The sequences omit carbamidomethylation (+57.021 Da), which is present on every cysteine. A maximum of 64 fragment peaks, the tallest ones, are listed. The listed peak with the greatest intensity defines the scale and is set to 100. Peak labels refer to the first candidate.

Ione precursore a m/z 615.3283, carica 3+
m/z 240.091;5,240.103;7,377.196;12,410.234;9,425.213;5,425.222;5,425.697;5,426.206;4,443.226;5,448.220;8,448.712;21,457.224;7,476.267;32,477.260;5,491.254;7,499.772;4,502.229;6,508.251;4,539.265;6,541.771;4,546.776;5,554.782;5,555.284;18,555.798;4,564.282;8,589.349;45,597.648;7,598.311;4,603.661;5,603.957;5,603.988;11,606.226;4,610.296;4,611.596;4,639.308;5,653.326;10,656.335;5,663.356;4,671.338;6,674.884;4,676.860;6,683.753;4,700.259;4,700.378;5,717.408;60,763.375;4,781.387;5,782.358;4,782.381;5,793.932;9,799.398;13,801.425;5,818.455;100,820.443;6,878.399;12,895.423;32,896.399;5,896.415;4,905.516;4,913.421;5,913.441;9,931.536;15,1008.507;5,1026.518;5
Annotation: 377.196 is y3, 425.213 is b4-H2O, 426.206 is b4-NH3, 443.226 is b4, 448.220 is b8-H2O 2+, 448.712 is b8-NH3 2+, 457.224 is b8 2+, 476.267 is y4, 555.284 is b10-H2O 2+, 564.282 is b10 2+, 589.349 is y5, 653.326 is b6-H2O, 671.338 is b6, 700.378 is y6-NH3, 717.408 is y6, 781.387 is b7-H2O, 782.358 is b7-NH3, 793.932 is y14 2+, 799.398 is b7, 801.425 is y7-NH3, 818.455 is y7, 895.423 is b8-H2O, 896.415 is b8-NH3, 913.441 is b8, 931.536 is y8, 1008.507 is b9-H2O, 1026.518 is b9
Possible identities:
  EQGKVEQNITQLVMAR - 0.99
Mods: none
Matched intensity: 69%
Bonds covered: 10 of 15
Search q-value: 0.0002
Protein match: Crotonobetainyl-CoA reductase (NEF87_001191, A0ABY6HN16)
Residues: 451-466
Organism: Candidatus Lokiarchaeum

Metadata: Species: Candidatus Lokiarchaeum ossiferum. Sample conditions: material: formaldehyde-crosslinked cell lysate; treatment: anti-Lokiactin antibody pull-down; extract: immunoprecipitation, on-bead digest. Peptides were generated by digestion with trypsin. Run on timsTOF HT.